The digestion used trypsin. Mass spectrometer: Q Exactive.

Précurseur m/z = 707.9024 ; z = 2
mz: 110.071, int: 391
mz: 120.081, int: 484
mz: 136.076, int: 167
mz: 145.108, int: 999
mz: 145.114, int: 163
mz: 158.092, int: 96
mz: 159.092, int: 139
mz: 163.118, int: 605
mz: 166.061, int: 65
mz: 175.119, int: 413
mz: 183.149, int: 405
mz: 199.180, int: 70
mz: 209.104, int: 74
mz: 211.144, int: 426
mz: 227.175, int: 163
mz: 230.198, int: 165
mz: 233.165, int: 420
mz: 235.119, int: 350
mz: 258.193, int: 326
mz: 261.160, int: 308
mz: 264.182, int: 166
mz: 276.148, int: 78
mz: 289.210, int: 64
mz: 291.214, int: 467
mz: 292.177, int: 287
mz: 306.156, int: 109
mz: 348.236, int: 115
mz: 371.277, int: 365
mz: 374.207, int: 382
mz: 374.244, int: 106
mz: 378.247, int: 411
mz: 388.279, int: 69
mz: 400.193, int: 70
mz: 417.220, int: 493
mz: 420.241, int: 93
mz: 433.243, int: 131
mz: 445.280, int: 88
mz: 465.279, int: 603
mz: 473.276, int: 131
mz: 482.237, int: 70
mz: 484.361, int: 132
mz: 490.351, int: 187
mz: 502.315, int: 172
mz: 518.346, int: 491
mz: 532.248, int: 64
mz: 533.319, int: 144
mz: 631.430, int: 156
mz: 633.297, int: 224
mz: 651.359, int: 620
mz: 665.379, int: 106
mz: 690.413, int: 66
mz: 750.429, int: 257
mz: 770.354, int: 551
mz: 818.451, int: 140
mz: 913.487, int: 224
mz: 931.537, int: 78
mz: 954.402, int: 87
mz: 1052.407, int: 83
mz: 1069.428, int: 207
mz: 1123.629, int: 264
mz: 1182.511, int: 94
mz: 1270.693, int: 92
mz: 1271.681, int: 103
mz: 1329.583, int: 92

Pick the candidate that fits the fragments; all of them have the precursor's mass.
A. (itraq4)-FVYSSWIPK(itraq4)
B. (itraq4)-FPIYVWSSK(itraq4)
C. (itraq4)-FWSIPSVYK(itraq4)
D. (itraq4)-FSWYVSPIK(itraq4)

Option B.

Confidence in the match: near certain
Matched peaks:
- tag ion, 145.11
- y4, 651.36
- y3, 465.28
- immonium F, 120.08
- y1, 291.21
- y2, 378.25
- internal-PIY, 374.21
- b1, 292.18
- y8, 1123.63
- y5, 750.43
- y6, 913.49
- b3, 502.32
- immonium Y, 136.08
- a1, 264.18
- immonium W, 159.09
- internal-PIYV, 473.28
- b4, 665.38